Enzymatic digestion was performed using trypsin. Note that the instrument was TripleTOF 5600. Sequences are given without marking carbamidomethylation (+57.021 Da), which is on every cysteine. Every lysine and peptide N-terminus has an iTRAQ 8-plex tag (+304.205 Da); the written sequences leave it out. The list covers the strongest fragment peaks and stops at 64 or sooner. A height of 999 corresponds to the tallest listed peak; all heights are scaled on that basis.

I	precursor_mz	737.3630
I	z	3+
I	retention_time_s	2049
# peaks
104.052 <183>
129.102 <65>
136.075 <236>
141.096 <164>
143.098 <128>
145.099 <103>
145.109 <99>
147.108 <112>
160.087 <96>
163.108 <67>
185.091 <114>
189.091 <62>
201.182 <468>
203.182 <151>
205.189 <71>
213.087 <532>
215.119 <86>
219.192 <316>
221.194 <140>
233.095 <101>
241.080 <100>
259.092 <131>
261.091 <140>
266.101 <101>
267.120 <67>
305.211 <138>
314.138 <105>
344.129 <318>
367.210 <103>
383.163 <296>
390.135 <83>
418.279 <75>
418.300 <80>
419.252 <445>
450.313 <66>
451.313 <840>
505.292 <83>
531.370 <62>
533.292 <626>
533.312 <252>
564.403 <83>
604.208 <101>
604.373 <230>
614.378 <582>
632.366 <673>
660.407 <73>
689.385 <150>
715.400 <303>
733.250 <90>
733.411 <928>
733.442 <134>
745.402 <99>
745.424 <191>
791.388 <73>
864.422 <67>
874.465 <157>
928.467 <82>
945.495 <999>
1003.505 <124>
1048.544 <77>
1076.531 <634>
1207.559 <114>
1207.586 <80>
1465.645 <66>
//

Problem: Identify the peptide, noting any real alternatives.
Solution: NNVTPDMMEEMYK (confidence 99%)

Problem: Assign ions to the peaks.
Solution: immonium M 104.05 | immonium Y 136.08 | int. PD-CO 185.09 | int. PD 213.09 | int. ME-CO 233.10 | int. EE-H2O 241.08 | int. EE 259.09 | int. ME 261.09 | cleaved tag 305.21 | int. PDM 344.13 | b(1) 419.25 | y(1) 451.31 | b(2) 533.29 | int. PDMME 604.21 | a(3) 604.37 | y(2) 614.38 | b(3) 632.37 | b(4)-H2O 715.40 | int. PDMMEE 733.25 | b(4) 733.41 | y(3) 745.42 | y(4) 874.47 | b(6)-NH3 928.47 | b(6) 945.50 | y(5) 1003.51 | a(7) 1048.54 | b(7) 1076.53 | b(8) 1207.59 | b(10) 1465.65

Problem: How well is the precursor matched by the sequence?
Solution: The deviation from the calculated m/z of 737.3632 is -0.3 ppm.

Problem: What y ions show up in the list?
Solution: y1, y2, y3, y4 and y5.